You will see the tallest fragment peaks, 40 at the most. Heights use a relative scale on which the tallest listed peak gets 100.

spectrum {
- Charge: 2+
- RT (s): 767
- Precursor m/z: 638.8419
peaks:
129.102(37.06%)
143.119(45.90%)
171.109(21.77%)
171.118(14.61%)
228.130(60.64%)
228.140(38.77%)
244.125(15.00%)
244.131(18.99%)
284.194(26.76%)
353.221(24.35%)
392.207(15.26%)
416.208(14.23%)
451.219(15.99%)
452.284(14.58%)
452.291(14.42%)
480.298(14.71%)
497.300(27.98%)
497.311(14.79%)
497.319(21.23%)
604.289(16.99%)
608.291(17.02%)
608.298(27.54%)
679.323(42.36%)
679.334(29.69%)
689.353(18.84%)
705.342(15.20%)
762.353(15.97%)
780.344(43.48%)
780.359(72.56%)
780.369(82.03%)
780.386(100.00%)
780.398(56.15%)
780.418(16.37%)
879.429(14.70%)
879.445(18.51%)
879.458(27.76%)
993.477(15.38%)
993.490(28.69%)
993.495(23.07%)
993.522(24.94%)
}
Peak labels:
143.119	a2
171.109	b2
284.194	b3
392.207	y4
416.208	int ATDK
480.298	b5-NH3
497.311	b5
608.291	y6
679.323	y7
762.353	y8-H2O
780.369	y8
879.445	y9
993.490	y10
Likeliest peptide: GILNVTATDKSTG
Confidence: confident
Chemical formula: C53H93N15O21
Calculated monoisotopic mass: 1275.6670 Da
Precursor error: +1.7 ppm
Share of listed intensity explained: 31%
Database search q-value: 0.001
Precursor neutral mass: 1275.669 Da
Residues whose order the peaks leave open: G1-I2, T8-D9, K10-G13

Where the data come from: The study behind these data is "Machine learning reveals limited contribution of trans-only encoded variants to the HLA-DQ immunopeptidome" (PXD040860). Organism(s): Homo sapiens. Sample conditions: run type: fraction series; strain: IHW09060; material: HLA-homozygous B lymphoblastoid cells; medium: RPMI with 15% fetal bovine serum and sodium pyruvate; extract: HLA-DQ-bound peptides (SPVL3 antibody affinity eluate); fraction: RP-HPLC fraction 18. The experiment did not involve protease digestion of the sample. MS used: TripleTOF 5600.